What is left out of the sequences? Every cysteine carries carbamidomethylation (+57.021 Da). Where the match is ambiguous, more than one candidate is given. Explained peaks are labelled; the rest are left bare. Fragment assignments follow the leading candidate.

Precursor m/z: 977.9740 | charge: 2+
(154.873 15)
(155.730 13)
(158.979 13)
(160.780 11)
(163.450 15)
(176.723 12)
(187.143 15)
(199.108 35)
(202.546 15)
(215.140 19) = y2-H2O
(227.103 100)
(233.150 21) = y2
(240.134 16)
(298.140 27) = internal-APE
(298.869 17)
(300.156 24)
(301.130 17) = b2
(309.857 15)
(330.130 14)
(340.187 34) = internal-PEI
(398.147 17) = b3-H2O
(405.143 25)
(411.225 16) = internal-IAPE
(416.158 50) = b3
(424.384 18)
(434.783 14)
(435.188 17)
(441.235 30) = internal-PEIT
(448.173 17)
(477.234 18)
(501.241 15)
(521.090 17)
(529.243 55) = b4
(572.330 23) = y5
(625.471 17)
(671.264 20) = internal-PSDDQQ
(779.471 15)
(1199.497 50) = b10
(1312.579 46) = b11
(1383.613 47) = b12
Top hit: HYDIPSDDQQIAPEITL (prob. 0.90)
PTMs: none
Formula: C86H131N21O31
Calculated monoisotopic mass: 1953.9320 Da
Share of listed intensity explained: 48%
Bonds covered: 7 of 16
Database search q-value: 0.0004
Source protein: Ubiquitin thioesterase otubain-like (otub-1, Q9XVR6)
Residues: 245-261
Species: Caenorhabditis elegans
Neutral mass: 1953.933 Da

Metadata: Sample origin: Caenorhabditis elegans. Conditions of this sample: strain: syp-4::ha(ie29); gfp::cosa-1(meIs8); genotype: HA-tagged SYP-4, GFP-tagged COSA-1; material: meiotic nuclei from germline; time: young adult (48 hours after L1); medium: peptone-enriched nematode growth medium with E. coli OP50; treatment: bait: anti-HA antibody (SYP-4::HA); extract: anti-HA immunoprecipitation, in-gel digestion. Digestion protease: chymotrypsin.